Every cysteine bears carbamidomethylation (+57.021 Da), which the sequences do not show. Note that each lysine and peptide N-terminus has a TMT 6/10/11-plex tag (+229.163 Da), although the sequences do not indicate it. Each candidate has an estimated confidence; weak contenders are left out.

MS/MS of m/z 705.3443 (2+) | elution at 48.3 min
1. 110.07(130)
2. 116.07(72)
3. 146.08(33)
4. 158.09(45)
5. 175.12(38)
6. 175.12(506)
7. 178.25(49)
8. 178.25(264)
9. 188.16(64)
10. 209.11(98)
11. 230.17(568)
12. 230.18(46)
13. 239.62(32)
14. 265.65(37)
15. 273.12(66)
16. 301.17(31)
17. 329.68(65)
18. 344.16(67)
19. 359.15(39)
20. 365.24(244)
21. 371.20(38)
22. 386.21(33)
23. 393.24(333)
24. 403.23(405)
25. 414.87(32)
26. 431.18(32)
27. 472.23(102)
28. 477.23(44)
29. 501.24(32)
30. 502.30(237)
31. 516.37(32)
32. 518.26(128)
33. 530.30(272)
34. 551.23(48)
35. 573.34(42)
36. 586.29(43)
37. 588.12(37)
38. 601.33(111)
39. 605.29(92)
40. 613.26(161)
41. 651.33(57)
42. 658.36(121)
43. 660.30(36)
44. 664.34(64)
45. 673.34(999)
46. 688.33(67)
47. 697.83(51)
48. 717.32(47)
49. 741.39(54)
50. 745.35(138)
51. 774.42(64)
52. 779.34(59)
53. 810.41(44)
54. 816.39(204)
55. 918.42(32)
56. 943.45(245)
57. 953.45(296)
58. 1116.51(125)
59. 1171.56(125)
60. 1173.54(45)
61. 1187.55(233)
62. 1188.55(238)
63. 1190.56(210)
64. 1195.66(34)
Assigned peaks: H immonium 110.07, y1-NH3 158.09, y1 175.12, cleaved tag 230.17, y2-NH3 273.12, a1 365.24, y3-NH3 386.21, b1 393.24, y3 403.23, int. SDLD 431.18, y4-NH3 501.24, a2 502.30, y4 518.26, b2 530.30, a3 573.34, b3 601.33, y5 605.29, b4 658.36, parent-CH4SO++ 673.34, y6-CH4SO 688.33, b5-CH4SO 741.39, y7-CH4SO 745.35, y8-CH4SO 816.39, b7-CH4SO 943.45, y9-CH4SO 953.45, b9-CH4SO 1171.56
Ranked matches:
1) YHAGM[Oxidation]SDLDR | 99%
Mods: oxidation on M5
Chemical formula: C56[13C]4H93N16[15N]O20S
Calculated mass: 1408.6608 Da
Mass error: +9.4 ppm
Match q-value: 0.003
Protein's organism: Desulfitobacterium hafniense
Precursor neutral mass: 1408.674 Da
Residues the ladder does not order: L8-D9

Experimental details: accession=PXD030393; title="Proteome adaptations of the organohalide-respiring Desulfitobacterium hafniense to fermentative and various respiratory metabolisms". Source organism: Desulfitobacterium hafniense DCB-2. Sample details: strain: DCB-2; material: cells; extract: OFF-Gel peptide fraction; fraction: 05. Protease used: trypsin. Spectra from Orbitrap Fusion Lumos, fragmentation method HCD.